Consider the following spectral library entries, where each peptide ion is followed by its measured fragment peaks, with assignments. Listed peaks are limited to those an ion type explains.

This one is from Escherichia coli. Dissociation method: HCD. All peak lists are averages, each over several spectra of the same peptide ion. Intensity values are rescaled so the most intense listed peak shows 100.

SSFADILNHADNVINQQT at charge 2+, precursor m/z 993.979
> 120.081	79 "imm. F"
> 230.114	100 "y2-18"
> 231.097	65 "y2-17"
> 248.124	67 "y2"
> 304.129	40 "b3-18"
> 322.140	19 "b3"
> 334.140	21 "int(FAD)"
> 356.193	57 "int(INQ)"
> 358.172	55 "y3-18"
> 371.167	50 "int(NQQ)"
> 376.184	28 "y3"
> 473.202	30 "y4-17"
> 508.204	25 "b5"
> 643.294	24 "b12^2"
> 692.831	17 "b13^2"
> 985.477	37 "b9"
> 1171.535	18 "b11"
> 1285.585	49 "b12"
> 1367.614	17 "b13-17"
> 1384.656	85 "b13"
> 1497.738	55 "b14"
> 1611.778	18 "b15"
> 1612.761	21 "b15 isotope"
Probability correct: 0.99

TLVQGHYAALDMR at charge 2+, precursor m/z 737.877
> 104.053	5 "imm. M"
> 110.071	19 "imm. H"
> 136.076	34 "imm. Y"
> 175.119	34 "y1"
> 187.144	42 "a2"
> 197.128	5 "b2-18"
> 201.123	6 "int(LD-28)"
> 215.139	60 "b2"
> 228.134	25 "int(VQ)"
> 229.118	6 "int(LD)"
> 306.159	100 "y2"
> 314.207	9 "b3"
> 488.737	9 "y8^2"
> 517.247	7 "y9^2"
> 572.272	8 "y10-18^2"
> 572.766	11 "y10-17^2"
> 581.276	9 "y10^2"
> 605.307	9 "y5"
> 608.352	6 "a6"
> 630.812	18 "y11^2"
> 636.346	7 "b6"
> 676.345	19 "y6"
> 728.870	5 "precursor-18^2"
> 729.364	7 "precursor-17^2"
> 799.408	6 "b7"
> 839.407	25 "y7"
> 870.439	5 "b8"
> 976.469	13 "y8"
> 1033.489	31 "y9"
> 1144.522	6 "y10-17"
> 1161.547	17 "y10"
> 1169.595	11 "b11"
> 1260.609	8 "y11"
Probability correct: 0.99

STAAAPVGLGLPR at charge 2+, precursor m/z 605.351
> 86.097	53 "imm. L/I"
> 171.076	24 "b2-18"
> 175.119	18 "y1"
> 214.118	12 "int(AAA)"
> 242.113	37 "b3-18"
> 254.150	10 "int(PVG)"
> 260.124	18 "b3"
> 272.172	10 "y2"
> 313.151	12 "b4-18"
> 331.162	19 "b4"
> 612.383	16 "y6"
> 808.503	100 "y8"
> 879.540	18 "y9"
> 950.578	11 "y10"
Probability correct: 0.99